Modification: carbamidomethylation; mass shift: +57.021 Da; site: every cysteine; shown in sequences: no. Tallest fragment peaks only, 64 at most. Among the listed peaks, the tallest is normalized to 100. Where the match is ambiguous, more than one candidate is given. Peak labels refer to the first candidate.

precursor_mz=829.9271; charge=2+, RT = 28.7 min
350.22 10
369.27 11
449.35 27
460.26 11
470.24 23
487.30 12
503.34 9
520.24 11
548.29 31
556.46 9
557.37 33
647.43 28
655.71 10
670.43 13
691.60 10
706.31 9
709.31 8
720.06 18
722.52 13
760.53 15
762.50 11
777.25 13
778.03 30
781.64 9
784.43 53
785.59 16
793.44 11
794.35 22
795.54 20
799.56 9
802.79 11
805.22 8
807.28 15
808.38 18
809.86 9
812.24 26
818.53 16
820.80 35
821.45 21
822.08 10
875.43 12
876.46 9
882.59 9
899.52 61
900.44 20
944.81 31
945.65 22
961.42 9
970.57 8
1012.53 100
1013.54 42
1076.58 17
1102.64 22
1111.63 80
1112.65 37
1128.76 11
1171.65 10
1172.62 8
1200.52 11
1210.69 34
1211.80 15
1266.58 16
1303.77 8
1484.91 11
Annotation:
* 350.22 = b3
* 369.27 = y3
* 449.35 = b4
* 470.24 = y4
* 520.24 = a5
* 548.29 = b5
* 556.46 = y10++
* 557.37 = y5
* 647.43 = b6
* 670.43 = y6
* 720.06 = y13++
* 760.53 = b7
* 784.43 = y7
* 785.59 = y7 isotope
* 820.80 = prec-H2O++
* 875.43 = b8
* 899.52 = y8
* 900.44 = y8 isotope
* 1012.53 = y9
* 1013.54 = y9 isotope
* 1102.64 = b10
* 1111.63 = y10
* 1112.65 = y10 isotope
* 1171.65 = b11-H2O
* 1210.69 = y11
* 1211.80 = y11 isotope
* 1484.91 = b14
Sequence: GYEVVVLDNLSTGHR
Match confidence: 99%
Modified residues: none
Intensity explained: 61%
Cleavages seen: 12 of 14
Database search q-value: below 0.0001
Order not fixed by the main ion series: G1-Y2, G13-H14

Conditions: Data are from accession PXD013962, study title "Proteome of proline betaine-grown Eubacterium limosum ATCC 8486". Origin (species): Eubacterium limosum. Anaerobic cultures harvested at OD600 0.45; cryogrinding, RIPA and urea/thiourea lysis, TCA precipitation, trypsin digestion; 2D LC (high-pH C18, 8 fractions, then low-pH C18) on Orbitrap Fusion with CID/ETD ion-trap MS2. Sample conditions: strain: ATCC 8486; material: cells; medium: defined medium with 50 mM proline betaine; treatment: growth substrate proline betaine. Protease used: trypsin. Spectra from Orbitrap Fusion. Expect fragment mass errors of up to 0.5 m/z.